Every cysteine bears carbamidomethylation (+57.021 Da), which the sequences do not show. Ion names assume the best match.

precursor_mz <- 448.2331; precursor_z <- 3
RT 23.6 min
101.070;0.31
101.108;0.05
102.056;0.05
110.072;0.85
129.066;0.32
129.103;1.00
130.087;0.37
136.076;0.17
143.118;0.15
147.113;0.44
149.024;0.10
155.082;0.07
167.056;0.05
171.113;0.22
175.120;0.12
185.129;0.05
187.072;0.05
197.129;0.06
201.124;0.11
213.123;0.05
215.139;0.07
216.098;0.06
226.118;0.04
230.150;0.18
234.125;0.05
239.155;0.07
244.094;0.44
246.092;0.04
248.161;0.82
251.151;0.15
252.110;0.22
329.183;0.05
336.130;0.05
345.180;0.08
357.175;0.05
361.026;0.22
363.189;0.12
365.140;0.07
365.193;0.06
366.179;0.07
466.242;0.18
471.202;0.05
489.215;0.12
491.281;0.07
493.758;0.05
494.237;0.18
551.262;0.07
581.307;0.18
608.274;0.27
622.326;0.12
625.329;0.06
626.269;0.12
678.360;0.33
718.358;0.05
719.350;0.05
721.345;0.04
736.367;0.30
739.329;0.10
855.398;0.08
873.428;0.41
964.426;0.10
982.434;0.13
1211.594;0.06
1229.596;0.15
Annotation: 147.113 y1 | 248.161 y2 | 363.189 y3 | 491.281 y4 | 622.326 y5 | 736.367 y6 | 873.428 y7 | 493.758 y8(2+) | 1229.596 y11 | 171.113 b2 | 357.175 b4 | 129.103 y1-H2O | 130.087 y1-NH3 | 230.150 y2-H2O | 345.180 y3-H2O | 718.358 y6-H2O | 719.350 y6-NH3 | 1211.594 y11-H2O | 143.118 a2 | 329.183 a4 | 101.070 internal GA-CO | 129.066 internal GA | 187.072 internal AD | 244.094 internal GAD | 246.092 internal NM | 251.151 internal LH | 252.110 internal HN | 365.193 internal LHN | 366.179 internal DLH | 489.215 internal NMKD | 101.108 imm K | 110.072 imm H
Proposed peptides:
#1 LGADLHNMKDTK (confidence 99%)
Modifications: none; Chemical formula: C56H95N17O19S; Calculated mass: 1341.6711 Da; Intensity explained: 69%; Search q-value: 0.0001; Source protein: Flavodoxin (HMPREF9195_00100, A0AA87TG06); Residues: 26-37; Order taken from the database: A3-D4

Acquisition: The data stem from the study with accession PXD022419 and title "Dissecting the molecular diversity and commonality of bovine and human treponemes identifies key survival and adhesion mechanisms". Sample details: organism: Treponema sp. T19; material: cell pellet. Digestion was done with trypsin. Instrument: Q Exactive.